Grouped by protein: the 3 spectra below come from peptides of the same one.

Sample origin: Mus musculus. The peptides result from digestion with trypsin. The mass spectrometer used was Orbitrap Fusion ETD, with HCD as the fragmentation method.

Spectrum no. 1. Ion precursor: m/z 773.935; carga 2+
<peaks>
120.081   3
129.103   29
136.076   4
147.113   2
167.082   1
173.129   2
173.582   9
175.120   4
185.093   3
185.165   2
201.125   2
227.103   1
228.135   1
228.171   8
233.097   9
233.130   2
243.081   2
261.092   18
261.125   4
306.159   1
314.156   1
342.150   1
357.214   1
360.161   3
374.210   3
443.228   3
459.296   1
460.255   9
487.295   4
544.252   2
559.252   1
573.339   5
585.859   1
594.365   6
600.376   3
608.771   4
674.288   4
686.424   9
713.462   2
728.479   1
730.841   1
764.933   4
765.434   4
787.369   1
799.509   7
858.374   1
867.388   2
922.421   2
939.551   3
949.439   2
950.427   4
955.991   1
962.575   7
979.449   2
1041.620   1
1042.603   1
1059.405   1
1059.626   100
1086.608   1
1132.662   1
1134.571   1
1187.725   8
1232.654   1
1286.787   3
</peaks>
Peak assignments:
ion	m/z
Y immonium	136.08
int PS-H2O	167.08
y1	175.12
int PS	185.09
int VK	228.17
a2	233.10
int PY-CO	233.13
b2-H2O	243.08
b2	261.09
int PY	261.13
b3-H2O	342.15
b3	360.16
int PYI	374.21
y4-NH3	443.23
y4	460.26
int PYIL	487.30
y5	573.34
y10++	594.37
int PYILL	600.38
y6	686.42
p-H2O++	764.93
p-NH3++	765.43
y7	799.51
y8	962.58
y9-H2O	1041.62
y9-NH3	1042.60
y9	1059.63
y10	1187.73
y11	1286.79
First choice: EMVKPYILLPSTR, near certain

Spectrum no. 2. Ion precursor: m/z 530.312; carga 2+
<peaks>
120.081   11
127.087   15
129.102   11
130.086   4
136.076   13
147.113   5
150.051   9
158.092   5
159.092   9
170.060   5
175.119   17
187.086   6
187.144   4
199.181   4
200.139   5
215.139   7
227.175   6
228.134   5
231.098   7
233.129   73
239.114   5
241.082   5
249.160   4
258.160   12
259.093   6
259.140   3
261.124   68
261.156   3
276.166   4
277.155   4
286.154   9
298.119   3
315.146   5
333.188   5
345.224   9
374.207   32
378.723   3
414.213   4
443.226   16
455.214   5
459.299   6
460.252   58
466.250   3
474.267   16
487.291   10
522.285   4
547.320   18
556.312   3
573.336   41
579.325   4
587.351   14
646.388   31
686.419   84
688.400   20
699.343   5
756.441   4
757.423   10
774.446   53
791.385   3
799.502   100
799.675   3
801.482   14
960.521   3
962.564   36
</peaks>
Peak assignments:
ion	m/z
Y immonium	136.08
y1-NH3	158.09
y1	175.12
int IL-CO	199.18
int IL	227.18
a2	233.13
int YI-CO	249.16
y2-NH3	259.14
b2	261.12
y2	276.17
int YI	277.16
b3	374.21
y4-NH3	443.23
a4	459.30
y4	460.25
b4	487.29
y5-NH3	556.31
y5	573.34
y6	686.42
y7	799.50
y8	962.56
First choice: PYILLPSTR, near certain

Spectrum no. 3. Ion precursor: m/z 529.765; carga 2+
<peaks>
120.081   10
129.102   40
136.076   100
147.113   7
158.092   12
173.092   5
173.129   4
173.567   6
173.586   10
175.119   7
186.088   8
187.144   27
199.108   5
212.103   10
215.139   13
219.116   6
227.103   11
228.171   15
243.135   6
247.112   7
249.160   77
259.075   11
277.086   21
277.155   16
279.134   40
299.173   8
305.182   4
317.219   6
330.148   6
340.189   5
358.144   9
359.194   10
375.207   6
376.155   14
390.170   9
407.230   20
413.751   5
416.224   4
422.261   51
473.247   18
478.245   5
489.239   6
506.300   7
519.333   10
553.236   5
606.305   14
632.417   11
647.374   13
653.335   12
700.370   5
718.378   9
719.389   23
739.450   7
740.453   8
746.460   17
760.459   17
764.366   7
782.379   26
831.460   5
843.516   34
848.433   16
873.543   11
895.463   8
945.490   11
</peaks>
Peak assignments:
ion	m/z
Y immonium	136.08
a2	249.16
b2	277.16
y2	279.13
int EM(ox)V-H2O	358.14
int M(ox)VK	375.21
int EM(ox)V	376.16
int LEM(ox)	390.17
y3	407.23
b4-CH4SO	489.24
y4	506.30
b4	553.24
y5	653.34
y6-CH4SO	718.38
y6-H2O	764.37
y6	782.38
y7-CH4SO	831.46
y7	895.46
First choice: YLEM(ox)VKPY, near certain

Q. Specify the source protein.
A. Secretoglobin, family 2A, member 2 (Scgb2a2, J3KMP9).

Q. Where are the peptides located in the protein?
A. YLEMVKPY (44-51), EMVKPYILLPSTR (46-58), PYILLPSTR (50-58).

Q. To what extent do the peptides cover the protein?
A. Residues covered: 15; residues in the protein: 96; coverage: 16%.